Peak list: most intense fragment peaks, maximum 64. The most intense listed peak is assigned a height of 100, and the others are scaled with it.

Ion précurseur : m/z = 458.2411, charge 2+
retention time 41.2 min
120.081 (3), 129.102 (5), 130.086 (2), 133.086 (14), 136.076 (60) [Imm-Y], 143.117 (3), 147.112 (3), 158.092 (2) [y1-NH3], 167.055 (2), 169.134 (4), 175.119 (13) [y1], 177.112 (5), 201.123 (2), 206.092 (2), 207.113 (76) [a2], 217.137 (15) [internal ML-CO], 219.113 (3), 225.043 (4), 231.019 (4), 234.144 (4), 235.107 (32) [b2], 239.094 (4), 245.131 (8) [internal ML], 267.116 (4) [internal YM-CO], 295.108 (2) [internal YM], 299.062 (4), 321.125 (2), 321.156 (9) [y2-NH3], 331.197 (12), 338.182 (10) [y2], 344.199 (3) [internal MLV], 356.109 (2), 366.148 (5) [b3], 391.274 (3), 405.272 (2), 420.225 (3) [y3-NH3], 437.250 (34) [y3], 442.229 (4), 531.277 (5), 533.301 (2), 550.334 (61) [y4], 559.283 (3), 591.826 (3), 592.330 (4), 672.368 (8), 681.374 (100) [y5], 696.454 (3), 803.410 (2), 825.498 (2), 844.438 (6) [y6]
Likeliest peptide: AYMLVYR
Match probability: 99%
PTMs: none
Theoretical neutral mass: 914.4684 Da
Precursor error: -0.8 ppm
Cleavages seen: 6 of 6
Protein match: Ubiquitin carboxyl-terminal hydrolase 48 (USP48, Q86UV5)
Position in protein: 413-419
Protein's organism: Homo sapiens
Neutral mass: 914.468 Da

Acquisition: Sample from Homo sapiens. The method of fragmentation was HCD.